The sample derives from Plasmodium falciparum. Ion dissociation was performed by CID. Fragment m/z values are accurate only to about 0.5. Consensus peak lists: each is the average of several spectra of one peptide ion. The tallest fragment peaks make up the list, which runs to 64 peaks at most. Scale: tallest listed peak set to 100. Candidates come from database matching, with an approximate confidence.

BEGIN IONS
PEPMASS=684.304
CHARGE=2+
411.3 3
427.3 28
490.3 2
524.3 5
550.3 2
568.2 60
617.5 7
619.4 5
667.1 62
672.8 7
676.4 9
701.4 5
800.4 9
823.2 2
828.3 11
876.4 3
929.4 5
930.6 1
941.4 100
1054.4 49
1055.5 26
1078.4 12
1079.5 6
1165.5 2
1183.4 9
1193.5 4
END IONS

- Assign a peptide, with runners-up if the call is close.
  1. NAQINC(+57.02)VYDDR, probability 99%

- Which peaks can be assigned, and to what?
  b4 = 427.3; b5-NH3 = 524.3; y4-H2O = 550.3; y4 = 568.2; y5 = 667.1; b6 = 701.4; b7 = 800.4; y7 = 941.4; y8 = 1054.4; y8 isotope = 1055.5; b9 = 1078.4; b9 isotope = 1079.5; b10 = 1193.5